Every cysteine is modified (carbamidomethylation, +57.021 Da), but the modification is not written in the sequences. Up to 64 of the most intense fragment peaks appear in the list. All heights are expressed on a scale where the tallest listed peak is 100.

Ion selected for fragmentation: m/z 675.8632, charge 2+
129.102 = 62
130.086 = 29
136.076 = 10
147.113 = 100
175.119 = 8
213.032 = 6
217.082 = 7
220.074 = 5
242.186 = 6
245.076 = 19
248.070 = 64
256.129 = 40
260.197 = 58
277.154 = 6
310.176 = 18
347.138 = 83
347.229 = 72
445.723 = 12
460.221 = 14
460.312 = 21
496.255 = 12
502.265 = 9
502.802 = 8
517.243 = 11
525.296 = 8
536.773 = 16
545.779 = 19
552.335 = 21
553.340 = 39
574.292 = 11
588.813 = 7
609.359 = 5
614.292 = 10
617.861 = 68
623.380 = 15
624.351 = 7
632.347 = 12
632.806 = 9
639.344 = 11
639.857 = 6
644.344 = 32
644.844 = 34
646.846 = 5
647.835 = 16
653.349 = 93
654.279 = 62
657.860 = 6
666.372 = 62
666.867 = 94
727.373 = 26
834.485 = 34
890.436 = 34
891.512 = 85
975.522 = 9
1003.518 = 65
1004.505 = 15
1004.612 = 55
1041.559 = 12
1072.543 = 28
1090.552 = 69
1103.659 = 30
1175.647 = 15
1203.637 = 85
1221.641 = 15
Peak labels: 147.113 y_1 +K | 310.176 y_2 +Y | 496.255 y_3 +W | 624.351 y_4 +K | 834.485 y_6 +PI | 891.512 y_7 +G | 502.802 y_8^2 +L | 1103.659 y_9 +V | 552.335 y_9^2 | 632.347 y_10^2 +C | 248.070 b_2 +SC | 347.138 b_3 +V | 460.221 b_4 +L | 517.243 b_5 +G | 614.292 b_6 +P | 727.373 b_7 +I | 1041.559 b_9 +KW | 129.102 y_1-18 | 130.086 y_1-17 | 220.074 a_2 | 666.867 precursor-18^2 | 136.076 immonium Y
Leading candidate: SCVLGPIKWYK (near certain)
Modifications: only the fixed ones
Formula: C64H99N15O15S
Theoretical neutral mass: 1349.7166 Da
Error: -3.5 ppm
Bonds covered: 10 of 10
Measured neutral mass: 1349.712 Da

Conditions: The sample: run type: standard. Note that fragmentation was by HCD. Source: synthetic peptides.